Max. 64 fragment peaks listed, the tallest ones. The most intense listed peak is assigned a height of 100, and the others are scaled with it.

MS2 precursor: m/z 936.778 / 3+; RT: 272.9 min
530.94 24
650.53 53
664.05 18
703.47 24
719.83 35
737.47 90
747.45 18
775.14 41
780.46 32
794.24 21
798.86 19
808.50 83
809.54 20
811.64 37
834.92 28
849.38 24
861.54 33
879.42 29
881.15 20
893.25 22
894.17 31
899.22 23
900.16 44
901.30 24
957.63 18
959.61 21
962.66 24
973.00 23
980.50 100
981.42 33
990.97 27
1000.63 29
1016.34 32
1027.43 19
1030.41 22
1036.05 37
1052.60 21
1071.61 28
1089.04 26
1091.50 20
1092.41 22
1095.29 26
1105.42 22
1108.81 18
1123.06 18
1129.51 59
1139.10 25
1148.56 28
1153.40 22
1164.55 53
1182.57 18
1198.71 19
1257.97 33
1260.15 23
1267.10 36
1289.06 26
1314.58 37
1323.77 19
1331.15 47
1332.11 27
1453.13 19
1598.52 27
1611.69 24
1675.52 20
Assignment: EKLC[Carbamidomethyl]YVALDFEQEMATAASSSSLEK with an M+1 precursor 90%
Modified residues: carbamidomethylation on C4
Molecular formula: C120H191N29O44S2
Calculated monoisotopic mass: 2806.3041 Da
Observed mass: 2807.312 Da (M+1 peak)
Order not fixed by the main ion series: E1-C4, Y5-E13, M14-A15, T16-A17, S21-E24
Interpreted peaks:
650.53,y6
737.47,y7
808.50,y8
809.54,y8 isotope
959.61,b8-H2O
980.50,y10
981.42,y10 isotope
1000.63,b17^2
1036.05,b18^2
1123.06,b20^2
1139.10,y21^2
1182.57,y12
1331.15,b24^2

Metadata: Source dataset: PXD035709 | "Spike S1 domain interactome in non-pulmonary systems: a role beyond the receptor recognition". The sample derives from Homo sapiens. Mem-PER membrane protein extraction; S1-Fc pulldown on Dynabeads protein G with a pre-clearing bead control; SDS elution; S-Trap tryptic digestion; nanoLC C18 260 min gradient, LTQ Orbitrap XL, DDA top10 CID. The sample: strain: HK-2 (kidney); material: cell membrane protein extract; treatment: pre-clearing control (naked protein G beads); extract: protein G bead eluate (5% SDS). Protein cleavage by trypsin. Fragmentation was carried out by CID. Low-resolution MS/MS; allow 0.5 m/z on fragment masses.